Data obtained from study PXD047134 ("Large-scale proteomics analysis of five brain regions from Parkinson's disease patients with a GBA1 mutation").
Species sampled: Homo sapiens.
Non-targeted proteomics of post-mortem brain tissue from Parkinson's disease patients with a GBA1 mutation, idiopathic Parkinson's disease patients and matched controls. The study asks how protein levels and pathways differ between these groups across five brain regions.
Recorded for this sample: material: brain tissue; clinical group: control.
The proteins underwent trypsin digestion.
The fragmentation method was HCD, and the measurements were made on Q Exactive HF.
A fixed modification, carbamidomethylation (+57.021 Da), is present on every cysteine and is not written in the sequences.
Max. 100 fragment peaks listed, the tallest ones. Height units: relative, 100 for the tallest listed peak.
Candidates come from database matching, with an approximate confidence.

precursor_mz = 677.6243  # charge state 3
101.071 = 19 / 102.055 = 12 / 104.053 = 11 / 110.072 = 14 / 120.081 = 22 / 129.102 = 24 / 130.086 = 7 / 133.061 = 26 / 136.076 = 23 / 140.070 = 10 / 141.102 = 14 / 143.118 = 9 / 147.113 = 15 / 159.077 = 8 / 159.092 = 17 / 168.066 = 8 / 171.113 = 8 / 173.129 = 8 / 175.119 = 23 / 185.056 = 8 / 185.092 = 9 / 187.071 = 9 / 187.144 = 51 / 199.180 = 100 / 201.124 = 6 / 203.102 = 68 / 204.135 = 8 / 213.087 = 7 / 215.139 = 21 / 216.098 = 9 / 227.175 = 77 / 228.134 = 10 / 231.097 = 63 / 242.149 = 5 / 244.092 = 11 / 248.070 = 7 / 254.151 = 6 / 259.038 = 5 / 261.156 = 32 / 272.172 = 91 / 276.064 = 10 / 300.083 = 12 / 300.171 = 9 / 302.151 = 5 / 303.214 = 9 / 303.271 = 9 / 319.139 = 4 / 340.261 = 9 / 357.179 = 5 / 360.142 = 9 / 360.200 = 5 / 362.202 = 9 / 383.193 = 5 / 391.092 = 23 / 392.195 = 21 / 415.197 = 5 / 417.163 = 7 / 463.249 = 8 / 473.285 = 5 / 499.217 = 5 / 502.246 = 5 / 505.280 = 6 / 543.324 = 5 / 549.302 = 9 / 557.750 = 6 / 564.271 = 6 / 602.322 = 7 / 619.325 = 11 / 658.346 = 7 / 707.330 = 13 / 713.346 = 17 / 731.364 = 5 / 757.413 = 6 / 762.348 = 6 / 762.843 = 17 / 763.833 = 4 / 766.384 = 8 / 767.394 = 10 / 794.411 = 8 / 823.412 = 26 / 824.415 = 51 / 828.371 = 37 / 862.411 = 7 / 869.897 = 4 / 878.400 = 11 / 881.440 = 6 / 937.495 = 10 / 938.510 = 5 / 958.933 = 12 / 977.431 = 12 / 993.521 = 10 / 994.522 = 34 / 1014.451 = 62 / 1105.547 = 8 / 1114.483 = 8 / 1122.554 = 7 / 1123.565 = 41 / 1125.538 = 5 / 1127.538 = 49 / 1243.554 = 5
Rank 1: DCDVQGLEHDMEEINAR
Match confidence: probable
Next best: none
PTMs: only the fixed ones; Formula: C80H127N25O33S2; Theoretical neutral mass: 2029.8470 Da; Backbone bonds with an ion: 12 of 16; From protein: Microtubule-actin cross-linking factor 1, isoforms 6/7 (MACF1, O94854); Protein positions: 1435-1451
Peak annotations: 391.09 is b3, 175.12 is y1, 101.07 is Q immonium, 762.84 is y13-NH3 2+, 713.35 is y6-H2O, 110.07 is H immonium, 707.33 is y12 2+, 102.06 is E immonium, 977.43 is y8, 878.40 is y15 2+, 104.05 is M immonium, 276.06 is b2, 1114.48 is y9, 248.07 is a2, 602.32 is y5, 862.41 is y7, 557.75 is y9 2+, 762.35 is y13-H2O 2+, 357.18 is y6-H2O 2+, 731.36 is y6, 360.20 is y3, 1243.55 is y10, 473.29 is y4, 869.90 is y15-NH3 2+
Likely co-fragmented peptide: TEEGLGFNIMGGK, 2+, precursor 676.83. Ions: 147.11 is y1, 204.14 is y2, 231.10 is b2, 261.16 is y3, 360.14 is b3, 392.20 is y4, 417.16 is b4, 505.28 is y5, 619.33 is y6, 823.41 is y8, 993.52 is y10, 1122.55 is y11